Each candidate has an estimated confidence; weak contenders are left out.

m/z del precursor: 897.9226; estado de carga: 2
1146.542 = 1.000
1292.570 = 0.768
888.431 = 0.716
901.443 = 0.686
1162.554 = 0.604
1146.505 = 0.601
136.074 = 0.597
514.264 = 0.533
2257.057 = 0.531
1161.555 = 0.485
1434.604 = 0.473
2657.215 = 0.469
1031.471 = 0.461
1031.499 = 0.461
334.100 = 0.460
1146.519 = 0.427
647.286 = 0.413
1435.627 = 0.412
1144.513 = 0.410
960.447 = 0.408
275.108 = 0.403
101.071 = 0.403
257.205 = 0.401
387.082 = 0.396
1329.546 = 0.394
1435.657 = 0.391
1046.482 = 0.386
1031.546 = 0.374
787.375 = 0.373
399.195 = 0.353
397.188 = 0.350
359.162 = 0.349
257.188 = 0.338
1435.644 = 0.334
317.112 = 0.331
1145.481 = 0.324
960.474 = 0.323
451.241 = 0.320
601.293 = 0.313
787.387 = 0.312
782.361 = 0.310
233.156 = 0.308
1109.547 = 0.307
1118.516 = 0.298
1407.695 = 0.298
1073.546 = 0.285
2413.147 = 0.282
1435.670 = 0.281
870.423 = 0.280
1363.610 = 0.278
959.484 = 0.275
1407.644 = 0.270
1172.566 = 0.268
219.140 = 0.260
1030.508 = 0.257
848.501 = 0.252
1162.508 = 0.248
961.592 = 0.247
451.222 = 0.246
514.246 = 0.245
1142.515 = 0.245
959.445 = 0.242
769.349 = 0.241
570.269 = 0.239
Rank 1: EDLRSWTAADM[Oxidation]AAQIT (prob. 0.99)
Modified residues: oxidation on M11
Molecular formula: C75H119N21O28S
Share of listed intensity explained: 26%
Measured neutral mass: 1793.831 Da
Order not fixed by the main ion series: E1-R4, I15-T16
Peak identities: 101.071 is immonium Q; 233.156 is y2; 359.162 is internal TAAD; 514.264 is b4; 601.293 is b5; 769.349 is b6-H2O; 787.375 is b6; 870.423 is b7-H2O; 888.431 is b7; 959.445 is b8; 1030.508 is b9; 1145.481 is b10; 1292.570 is b11; 1363.610 is b12; 1434.604 is b13; 1435.627 is b13 M+1

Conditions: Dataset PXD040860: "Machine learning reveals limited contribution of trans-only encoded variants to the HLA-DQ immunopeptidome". The sample analysed here came from Homo sapiens. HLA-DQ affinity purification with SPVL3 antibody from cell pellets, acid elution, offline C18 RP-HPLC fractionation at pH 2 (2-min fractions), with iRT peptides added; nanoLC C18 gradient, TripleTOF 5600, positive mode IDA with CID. Recorded for this sample: run type: fraction series; strain: IHW09060; material: HLA-homozygous B lymphoblastoid cells; medium: RPMI with 15% fetal bovine serum and sodium pyruvate; extract: HLA-DQ-bound peptides (SPVL3 antibody affinity eluate); fraction: RP-HPLC fraction 24. The peptides were not produced by a protease digestion step. Data acquired on TripleTOF 5600.